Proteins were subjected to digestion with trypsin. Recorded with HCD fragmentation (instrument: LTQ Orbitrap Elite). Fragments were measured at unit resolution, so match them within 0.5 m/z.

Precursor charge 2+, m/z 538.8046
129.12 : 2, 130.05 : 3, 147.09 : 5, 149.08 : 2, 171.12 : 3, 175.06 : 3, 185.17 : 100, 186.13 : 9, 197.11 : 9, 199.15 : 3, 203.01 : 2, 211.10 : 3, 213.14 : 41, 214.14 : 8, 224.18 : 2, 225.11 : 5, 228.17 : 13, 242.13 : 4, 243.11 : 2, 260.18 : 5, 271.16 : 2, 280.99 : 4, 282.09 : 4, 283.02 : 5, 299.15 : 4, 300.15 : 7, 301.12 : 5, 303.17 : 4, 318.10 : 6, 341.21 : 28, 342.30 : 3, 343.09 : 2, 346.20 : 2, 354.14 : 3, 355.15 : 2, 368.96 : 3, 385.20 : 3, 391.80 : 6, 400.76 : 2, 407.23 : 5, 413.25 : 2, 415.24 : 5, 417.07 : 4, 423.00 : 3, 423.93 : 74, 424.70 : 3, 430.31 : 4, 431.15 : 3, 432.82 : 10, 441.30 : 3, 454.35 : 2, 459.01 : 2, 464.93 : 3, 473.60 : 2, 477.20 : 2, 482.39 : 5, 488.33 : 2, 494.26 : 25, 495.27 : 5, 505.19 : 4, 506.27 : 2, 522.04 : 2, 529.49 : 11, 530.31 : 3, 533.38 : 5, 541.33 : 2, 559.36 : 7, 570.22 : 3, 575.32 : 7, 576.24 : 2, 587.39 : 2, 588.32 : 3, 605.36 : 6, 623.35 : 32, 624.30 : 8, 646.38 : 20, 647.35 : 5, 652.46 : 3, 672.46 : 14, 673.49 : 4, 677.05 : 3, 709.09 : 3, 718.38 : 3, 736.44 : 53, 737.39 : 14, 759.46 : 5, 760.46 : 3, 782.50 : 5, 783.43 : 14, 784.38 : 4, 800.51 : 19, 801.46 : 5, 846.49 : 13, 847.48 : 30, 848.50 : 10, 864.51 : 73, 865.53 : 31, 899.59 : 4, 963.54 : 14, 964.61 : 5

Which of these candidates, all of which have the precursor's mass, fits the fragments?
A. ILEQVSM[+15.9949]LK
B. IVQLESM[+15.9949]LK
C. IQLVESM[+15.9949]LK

Final answer: B, IVQLESM[+15.9949]LK. Counting the matched b and y ions gives 6 for A, 14 for B and 10 for C.

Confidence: 0.99
What each peak is: a2 185.17 | y7-H2O^2 423.93 | y7 864.51 | y6 736.44 | b2 213.14 | y5 623.35 | y7 iso1 865.53 | y7-NH3 847.48 | b3 341.21 | y4 494.26 | y6 iso1 737.39 | y8 963.54 | y7-H2O 846.49 | y7^2 432.82 | y7-NH3 iso1 848.50 | y5 iso1 624.30 | y5-H2O 605.36 | y8 iso1 964.61 | y3 407.23 | y4 iso1 495.27 | y2 260.18 | y1 147.09 | y6-H2O 718.38 | b6-H2O 652.46 | b4 454.35 | y1-H2O 129.12